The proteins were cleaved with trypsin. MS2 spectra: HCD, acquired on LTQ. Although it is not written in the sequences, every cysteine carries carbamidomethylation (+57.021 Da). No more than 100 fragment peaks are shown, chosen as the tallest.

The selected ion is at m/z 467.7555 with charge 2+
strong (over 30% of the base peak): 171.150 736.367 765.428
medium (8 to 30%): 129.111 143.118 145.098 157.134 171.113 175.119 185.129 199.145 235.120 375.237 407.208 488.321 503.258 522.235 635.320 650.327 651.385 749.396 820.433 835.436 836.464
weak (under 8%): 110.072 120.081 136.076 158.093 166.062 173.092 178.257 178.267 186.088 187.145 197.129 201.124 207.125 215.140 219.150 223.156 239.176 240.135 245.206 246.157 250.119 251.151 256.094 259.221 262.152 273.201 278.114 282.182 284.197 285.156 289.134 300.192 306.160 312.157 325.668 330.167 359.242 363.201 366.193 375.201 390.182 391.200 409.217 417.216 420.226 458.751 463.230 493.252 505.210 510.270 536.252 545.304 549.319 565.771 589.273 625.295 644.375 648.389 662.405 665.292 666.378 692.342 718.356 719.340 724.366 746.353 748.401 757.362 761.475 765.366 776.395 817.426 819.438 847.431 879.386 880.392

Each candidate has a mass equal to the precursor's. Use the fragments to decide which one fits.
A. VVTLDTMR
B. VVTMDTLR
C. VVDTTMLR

Option A. Matched b and y ion counts: 9 for A, 6 for B and 4 for C.

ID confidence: 99%
Matched peaks:
y1 175.119
y2 306.160
y3 407.208
y4 522.235
y5 635.320
y6 736.367
y7 835.436
b2 199.145
b3 300.192
y1-NH3 158.093
y2-NH3 289.134
y3-NH3 390.182
y4-NH3 505.210
y6-H2O 718.356
y6-NH3 719.340
y7-H2O 817.426
y7-H2O^2 409.217
b3-H2O 282.182
a2 171.150
precursor-H2O^2 458.751
int. TLD-H2O 312.157
int. TLD 330.167
Another precursor seems to contribute: IAVFQEAR (2+, m/z 467.26): b2 185.129, y2 246.157, b3 284.197, y3 375.201, y4 503.258, y5 650.327, y6 749.396, y7 820.433